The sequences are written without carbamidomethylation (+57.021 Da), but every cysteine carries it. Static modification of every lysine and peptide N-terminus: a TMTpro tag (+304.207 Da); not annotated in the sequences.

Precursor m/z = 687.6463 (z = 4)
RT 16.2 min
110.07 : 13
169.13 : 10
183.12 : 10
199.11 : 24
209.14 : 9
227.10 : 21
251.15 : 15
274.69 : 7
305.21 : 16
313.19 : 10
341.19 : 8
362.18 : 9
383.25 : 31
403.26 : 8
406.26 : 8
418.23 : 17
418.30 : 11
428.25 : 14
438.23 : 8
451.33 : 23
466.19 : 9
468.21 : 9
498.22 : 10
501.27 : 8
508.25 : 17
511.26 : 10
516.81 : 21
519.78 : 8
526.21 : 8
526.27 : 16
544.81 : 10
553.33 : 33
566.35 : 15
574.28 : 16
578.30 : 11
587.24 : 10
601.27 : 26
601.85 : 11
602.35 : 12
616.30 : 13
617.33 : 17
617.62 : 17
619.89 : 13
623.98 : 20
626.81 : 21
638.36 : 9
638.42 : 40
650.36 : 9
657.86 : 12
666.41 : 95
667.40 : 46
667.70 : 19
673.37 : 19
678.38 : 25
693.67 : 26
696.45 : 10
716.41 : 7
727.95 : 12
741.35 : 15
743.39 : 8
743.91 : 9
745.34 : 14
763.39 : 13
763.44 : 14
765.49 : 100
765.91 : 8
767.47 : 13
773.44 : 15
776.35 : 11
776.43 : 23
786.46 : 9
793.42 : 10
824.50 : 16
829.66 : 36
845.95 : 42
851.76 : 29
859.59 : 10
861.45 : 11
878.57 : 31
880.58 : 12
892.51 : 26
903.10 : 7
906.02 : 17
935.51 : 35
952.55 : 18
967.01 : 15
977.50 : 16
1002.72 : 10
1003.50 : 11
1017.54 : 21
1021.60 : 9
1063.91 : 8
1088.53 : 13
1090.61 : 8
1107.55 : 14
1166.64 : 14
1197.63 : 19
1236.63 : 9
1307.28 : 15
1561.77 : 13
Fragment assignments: {"451.33": "y1 +K", "566.35": "y2 +D", "667.40": "y3 +T", "952.55": "y5 +VW", "601.85": "y7++ +LH", "765.91": "y10++ +AQE", "935.51": "y13++ +PEL", "406.26": "b1 +T", "553.33": "b2 +F", "666.41": "b3 +L", "765.49": "b4 +V", "878.57": "b5 +I", "650.36": "y3-NH3", "418.23": "y4-H2O++", "657.86": "y8-NH3++", "638.42": "a3", "313.19": "int(LAQ)", "110.07": "imm. H", "305.21": "cleaved tag", "602.35": "y7++ M+1"}
ID: TFLVIPELAQELHVWTDK (99%)
Modified residues: only the fixed ones; Matched intensity: 32%; Bonds covered: 11 of 17; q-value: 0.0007; Protein match: Cytosolic purine 5'-nucleotidase (NT5C2, P49902); Protein positions: 368-385; Species: Homo sapiens; Measured neutral mass: 2746.556 Da

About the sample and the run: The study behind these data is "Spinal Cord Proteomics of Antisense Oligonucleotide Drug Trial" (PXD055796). Sample: Homo sapiens. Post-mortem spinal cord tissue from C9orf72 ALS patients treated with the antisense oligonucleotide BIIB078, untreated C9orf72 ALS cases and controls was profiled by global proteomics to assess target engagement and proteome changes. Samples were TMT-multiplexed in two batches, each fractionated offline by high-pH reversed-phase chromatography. Sample conditions: run type: fraction series; material: spinal cord tissue; extract: high-pH reversed-phase peptide fraction; fraction: 23. Enzyme used for proteolysis: trypsin. The spectra come from Orbitrap Astral, and fragmentation was by HCD.